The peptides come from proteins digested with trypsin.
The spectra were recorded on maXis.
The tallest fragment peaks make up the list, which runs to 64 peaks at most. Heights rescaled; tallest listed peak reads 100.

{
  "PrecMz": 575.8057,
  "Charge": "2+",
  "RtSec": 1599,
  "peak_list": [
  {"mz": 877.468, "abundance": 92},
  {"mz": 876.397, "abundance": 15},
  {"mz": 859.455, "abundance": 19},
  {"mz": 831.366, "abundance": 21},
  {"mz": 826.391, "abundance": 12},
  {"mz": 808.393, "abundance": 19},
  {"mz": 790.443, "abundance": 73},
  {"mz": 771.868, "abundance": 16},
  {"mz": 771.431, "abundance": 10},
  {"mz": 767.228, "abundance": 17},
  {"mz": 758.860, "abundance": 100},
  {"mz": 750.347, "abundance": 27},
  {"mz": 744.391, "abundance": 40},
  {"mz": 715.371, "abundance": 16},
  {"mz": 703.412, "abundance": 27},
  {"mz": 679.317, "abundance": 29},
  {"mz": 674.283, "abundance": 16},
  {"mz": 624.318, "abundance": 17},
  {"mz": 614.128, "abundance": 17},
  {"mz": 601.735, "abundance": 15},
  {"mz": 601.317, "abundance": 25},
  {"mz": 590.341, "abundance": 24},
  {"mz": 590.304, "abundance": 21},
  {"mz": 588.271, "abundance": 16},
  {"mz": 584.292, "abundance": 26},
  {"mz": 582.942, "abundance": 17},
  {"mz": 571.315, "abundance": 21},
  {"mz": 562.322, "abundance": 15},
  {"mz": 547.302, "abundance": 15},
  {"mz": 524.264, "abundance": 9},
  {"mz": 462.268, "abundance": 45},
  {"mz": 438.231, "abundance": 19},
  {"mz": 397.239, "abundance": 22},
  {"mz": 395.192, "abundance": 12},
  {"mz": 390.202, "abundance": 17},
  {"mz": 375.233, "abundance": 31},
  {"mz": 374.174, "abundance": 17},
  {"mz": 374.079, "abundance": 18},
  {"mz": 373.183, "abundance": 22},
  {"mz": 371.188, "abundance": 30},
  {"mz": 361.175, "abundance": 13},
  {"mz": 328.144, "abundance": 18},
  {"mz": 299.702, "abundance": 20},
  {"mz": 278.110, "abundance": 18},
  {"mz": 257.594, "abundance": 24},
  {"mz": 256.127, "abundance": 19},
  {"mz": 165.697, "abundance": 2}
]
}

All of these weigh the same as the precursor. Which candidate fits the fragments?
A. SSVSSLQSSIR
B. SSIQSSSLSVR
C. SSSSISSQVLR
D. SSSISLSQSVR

The answer is A.

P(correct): 99%
Ion assignments: 256.127 -> b3-H2O; 361.175 -> b4; 375.233 -> y3; 462.268 -> y4; 703.412 -> y6; 790.443 -> y7; 859.455 -> y8-H2O; 877.468 -> y8